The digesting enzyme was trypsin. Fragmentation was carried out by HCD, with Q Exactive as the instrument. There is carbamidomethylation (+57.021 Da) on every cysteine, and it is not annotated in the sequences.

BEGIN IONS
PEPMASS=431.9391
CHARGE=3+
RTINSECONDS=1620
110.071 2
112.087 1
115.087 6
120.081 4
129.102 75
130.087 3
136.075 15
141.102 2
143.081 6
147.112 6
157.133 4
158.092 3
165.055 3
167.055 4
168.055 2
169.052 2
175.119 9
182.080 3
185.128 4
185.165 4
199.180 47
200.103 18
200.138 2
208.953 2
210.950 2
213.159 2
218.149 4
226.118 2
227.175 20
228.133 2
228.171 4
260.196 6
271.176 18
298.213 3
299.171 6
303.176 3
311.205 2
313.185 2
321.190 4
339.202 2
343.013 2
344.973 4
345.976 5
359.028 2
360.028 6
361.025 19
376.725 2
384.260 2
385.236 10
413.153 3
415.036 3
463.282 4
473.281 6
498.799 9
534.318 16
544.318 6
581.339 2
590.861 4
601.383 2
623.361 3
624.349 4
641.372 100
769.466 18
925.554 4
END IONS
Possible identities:
1) LLAAGVKPAGLGAR	0.99
Modifications: none | Formula: C58H104N18O15 | Calculated mass: 1292.7929 Da | Precursor mass error: +2.0 ppm | Explained intensity: 61% | Bond coverage: 10 of 13 | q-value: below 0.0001 | Measured neutral mass: 1292.795 Da
Peak annotations: 641.372 y(7); 199.180 a(2); 227.175 b(2); 769.466 y(8); 200.103 internal AAG; 534.318 y(12)^2+; 385.236 y(8)^2+; 175.119 y(1); 498.799 y(11)^2+; 299.171 internal AAGV; 143.081 internal AA; 544.318 y(6); 473.281 y(5); 115.087 internal AA-CO; 321.190 y(7)^2+; 624.349 y(7)-NH3; 590.861 y(13)^2+; 228.171 internal VK; 185.128 internal LA; 925.554 y(10); 157.133 internal LA-CO; 463.282 y(10)^2+; 158.092 y(1)-NH3; 303.176 y(3); 298.213 b(3); 226.118 internal PAG; 376.725 y(8)-NH3^2+; 339.202 internal PAGL; 313.185 internal LAAG; 228.133 internal AGV; 112.087 imm. R-NH3